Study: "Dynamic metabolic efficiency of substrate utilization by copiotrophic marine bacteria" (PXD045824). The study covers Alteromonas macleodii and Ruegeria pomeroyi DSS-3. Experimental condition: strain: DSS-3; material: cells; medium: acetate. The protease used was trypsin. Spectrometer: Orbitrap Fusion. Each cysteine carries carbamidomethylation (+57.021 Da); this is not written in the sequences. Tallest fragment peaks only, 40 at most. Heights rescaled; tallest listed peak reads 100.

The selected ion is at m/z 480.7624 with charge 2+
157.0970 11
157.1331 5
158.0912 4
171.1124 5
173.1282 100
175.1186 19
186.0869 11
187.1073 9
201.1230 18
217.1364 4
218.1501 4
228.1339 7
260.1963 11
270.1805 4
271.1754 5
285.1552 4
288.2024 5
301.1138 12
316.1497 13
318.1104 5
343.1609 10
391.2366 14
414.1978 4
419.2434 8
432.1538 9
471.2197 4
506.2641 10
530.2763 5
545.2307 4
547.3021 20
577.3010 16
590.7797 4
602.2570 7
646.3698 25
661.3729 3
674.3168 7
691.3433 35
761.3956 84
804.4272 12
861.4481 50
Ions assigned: 157.10 b2, 260.20 y2, 270.18 b3, 285.16 int GLN, 301.11 int NAD, 318.11 int ADM, 391.24 y3, 414.20 int LNAD, 432.15 int NADM, 506.26 y4, 577.30 y5, 674.32 y6-NH3, 691.34 y6, 804.43 y7, 861.45 y8
Peptide matches:
  VGLNADMLK (99%)
Mods: none; Chemical formula: C41H73N11O13S; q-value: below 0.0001; Species: Ruegeria pomeroyi
Probable co-eluting peptide: SIDVQMLR/2 at m/z 481.26, with 175.12 y1, 201.12 b2, 288.20 y2, 316.15 b3, 419.24 y3, 547.30 y4, 646.37 y5, 761.40 y6